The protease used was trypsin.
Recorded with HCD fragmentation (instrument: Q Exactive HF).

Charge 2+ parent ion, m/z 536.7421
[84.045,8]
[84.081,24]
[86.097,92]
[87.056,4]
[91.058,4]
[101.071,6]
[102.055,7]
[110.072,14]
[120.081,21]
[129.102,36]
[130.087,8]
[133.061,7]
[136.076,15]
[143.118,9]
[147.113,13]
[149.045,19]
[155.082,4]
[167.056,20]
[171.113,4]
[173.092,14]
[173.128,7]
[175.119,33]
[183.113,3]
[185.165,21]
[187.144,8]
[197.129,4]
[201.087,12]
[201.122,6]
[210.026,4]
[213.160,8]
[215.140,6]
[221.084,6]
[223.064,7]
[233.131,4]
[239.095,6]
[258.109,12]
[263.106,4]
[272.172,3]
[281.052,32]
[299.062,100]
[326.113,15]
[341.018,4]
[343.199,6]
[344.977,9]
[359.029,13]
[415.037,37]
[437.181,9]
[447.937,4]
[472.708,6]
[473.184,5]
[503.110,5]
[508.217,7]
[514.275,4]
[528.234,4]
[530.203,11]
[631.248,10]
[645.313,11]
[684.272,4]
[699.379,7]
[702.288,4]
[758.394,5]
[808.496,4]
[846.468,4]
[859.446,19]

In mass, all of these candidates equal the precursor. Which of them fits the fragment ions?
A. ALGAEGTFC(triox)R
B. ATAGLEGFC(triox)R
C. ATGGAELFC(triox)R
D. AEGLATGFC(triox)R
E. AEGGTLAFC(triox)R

D fits best. Matches among the b and y ions: 4 for A, 5 for B, 4 for C, 8 for D and 5 for E.

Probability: 0.90
Assignments: 84.045 immonium E-H2O | 86.097 immonium L/I | 102.055 immonium E | 120.081 immonium F | 173.092 a2 | 175.119 y1 | 201.087 b2 | 258.109 b3 | 326.113 y2 | 343.199 internal-GLAT | 473.184 y3 | 530.203 y4 | 631.248 y5 | 684.272 y6-H2O | 702.288 y6